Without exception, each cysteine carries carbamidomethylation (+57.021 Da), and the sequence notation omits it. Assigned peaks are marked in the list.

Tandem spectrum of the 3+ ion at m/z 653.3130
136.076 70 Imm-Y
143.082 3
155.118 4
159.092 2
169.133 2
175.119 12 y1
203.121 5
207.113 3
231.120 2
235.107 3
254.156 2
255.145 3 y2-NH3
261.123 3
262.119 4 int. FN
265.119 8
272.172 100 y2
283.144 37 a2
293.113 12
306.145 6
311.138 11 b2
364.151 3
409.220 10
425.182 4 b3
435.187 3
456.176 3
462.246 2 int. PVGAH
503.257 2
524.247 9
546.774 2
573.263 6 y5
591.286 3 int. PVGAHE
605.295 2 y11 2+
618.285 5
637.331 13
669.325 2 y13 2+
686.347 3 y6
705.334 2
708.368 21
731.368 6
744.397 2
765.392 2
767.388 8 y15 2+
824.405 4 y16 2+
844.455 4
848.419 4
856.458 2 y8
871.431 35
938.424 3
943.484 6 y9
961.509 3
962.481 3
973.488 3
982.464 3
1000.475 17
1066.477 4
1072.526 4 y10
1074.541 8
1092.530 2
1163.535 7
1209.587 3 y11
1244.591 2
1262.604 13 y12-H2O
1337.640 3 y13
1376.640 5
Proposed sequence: YFNPVGAHESGLLGEDPR
Certainty: 90%
Could also be: -
PTMs: none; Monoisotopic mass: 1956.9330 Da; Precursor error: -8.1 ppm; Share of listed intensity explained: 56%; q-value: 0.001; Protein match: UDP-glucose 4-epimerase (galE, Q0RDT8); Organism: Frankia alni; Order taken from the database: Y1-F2, P4-V5, G6-A7, G11-L12, G14-D16

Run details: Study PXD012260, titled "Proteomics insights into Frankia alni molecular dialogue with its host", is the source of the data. The sample originates from Frankia alni ACN14a. The protease here was trypsin. MS instrument: Q Exactive.